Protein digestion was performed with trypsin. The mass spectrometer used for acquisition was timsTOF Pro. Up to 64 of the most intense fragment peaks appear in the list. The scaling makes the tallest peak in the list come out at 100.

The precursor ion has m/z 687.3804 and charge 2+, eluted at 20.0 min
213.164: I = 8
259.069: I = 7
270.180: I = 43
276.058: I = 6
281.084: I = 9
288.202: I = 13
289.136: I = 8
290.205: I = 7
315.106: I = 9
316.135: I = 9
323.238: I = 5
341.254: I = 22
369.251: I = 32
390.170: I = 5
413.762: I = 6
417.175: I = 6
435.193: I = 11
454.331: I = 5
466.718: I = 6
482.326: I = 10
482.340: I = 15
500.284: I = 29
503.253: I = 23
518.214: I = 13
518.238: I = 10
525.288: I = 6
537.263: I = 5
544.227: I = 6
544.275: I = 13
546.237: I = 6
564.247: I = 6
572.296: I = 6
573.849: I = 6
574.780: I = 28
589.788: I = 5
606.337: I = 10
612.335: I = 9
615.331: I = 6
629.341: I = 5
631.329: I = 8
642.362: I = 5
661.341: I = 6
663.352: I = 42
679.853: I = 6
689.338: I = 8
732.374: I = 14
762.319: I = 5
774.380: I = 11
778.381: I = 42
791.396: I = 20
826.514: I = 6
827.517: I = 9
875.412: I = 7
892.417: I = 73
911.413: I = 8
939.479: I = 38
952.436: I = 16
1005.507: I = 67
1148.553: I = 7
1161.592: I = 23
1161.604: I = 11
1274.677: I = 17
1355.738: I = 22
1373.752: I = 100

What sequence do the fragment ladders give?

The 2+ precursor at m/z 687.3804 corresponds to a neutral mass of 1372.746 Da.

Beginning at water plus a proton (19.018), read the y ions from the C-terminus:
y? 606.337: +587.319 = a gap that this step does not resolve
y? 663.352: +57.015 = G
y? 778.381: +115.029 = a gap consistent with D
y? 892.417: +114.036 = N
y? 1005.507: +113.090 = L/I
y? 1161.604: +156.097 = possibly R, or G + V (order not shown)
y? 1274.677: +113.073 = L/I
Remainder from the last y ion to MH+: 99.08 = V

Here is the b series, read from the N-terminus and starting from a proton (1.007):
b? 270.180: +269.173 = possibly L/I + R (order not shown)
b? 369.251: +99.071 = V
b? 482.340: +113.089 = L/I
b? 939.479: +457.139 = a gap that this step does not resolve
Delta mass, final b ion to full peptide (MH+ minus water): 416.26 = a gap that this step does not resolve

b 270.180 plus y 1161.604 differs from the neutral mass plus two protons by 57.02 = G
b 939.479 plus y 606.337 differs from the neutral mass plus two protons by 171.06 = possibly G + N (order not shown)

The steps fix VLGVLN<gap 115.029>G<gap 171.06><gap 416.26>, where a mass stands for residues that they leave open. Mass does not tell L from I, so L stands for either.

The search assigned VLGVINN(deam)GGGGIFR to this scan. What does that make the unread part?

115.029 = N(deam) (calculated 115.027)
171.06 = GGG (calculated 171.064)
416.26 = IFR (calculated 416.254)
Total: 1372.746 Da calculated, 1372.746 Da from the precursor.

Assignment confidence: secure
Explained peaks: b3 270.180, a4 341.254, b4 369.251, b5 482.340, y10^2 503.253, y11-NH3^2 544.275, y6 606.337, y13-NH3^2 629.341, y7 663.352, y8 778.381, y9-NH3 875.412, y9 892.417, b11 939.479, y10 1005.507, y12 1161.604, y13 1274.677, precursor 1373.752